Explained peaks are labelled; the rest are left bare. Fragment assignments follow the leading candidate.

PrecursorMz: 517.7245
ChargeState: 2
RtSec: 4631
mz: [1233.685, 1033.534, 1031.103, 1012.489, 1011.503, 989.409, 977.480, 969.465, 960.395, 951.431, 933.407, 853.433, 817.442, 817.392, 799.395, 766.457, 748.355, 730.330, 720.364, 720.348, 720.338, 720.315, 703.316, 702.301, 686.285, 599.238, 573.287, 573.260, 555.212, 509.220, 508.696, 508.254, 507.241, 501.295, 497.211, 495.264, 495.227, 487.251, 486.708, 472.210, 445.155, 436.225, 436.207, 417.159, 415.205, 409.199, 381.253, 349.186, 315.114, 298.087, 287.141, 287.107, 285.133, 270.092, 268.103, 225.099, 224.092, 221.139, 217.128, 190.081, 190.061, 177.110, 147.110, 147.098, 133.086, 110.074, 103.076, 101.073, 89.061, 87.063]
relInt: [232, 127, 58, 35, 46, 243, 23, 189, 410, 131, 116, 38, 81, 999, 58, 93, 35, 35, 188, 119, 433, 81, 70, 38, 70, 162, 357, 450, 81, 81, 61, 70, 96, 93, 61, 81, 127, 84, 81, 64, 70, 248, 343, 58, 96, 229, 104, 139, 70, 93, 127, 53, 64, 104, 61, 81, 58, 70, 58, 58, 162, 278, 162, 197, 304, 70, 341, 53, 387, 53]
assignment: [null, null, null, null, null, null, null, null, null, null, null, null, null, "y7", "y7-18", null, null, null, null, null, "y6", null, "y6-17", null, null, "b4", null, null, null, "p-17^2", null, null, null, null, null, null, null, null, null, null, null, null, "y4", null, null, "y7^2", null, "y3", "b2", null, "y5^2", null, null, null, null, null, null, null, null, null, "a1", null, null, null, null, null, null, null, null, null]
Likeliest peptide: [Carbamidomethyl]-C[Carbamidomethyl]PFHSSSR - 0.90
Theoretical neutral mass: 1033.4400 Da
Backbone bonds with an ion: 5 of 7
From protein: Catalase (katA, P77872)
Organism: Helicobacter pylori
Order not shown by the fragments: S6-R8

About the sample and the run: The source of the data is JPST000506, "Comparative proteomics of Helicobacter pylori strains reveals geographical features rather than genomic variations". The sample: organism: Helicobacter pylori. Proteins were proteolysed with trypsin.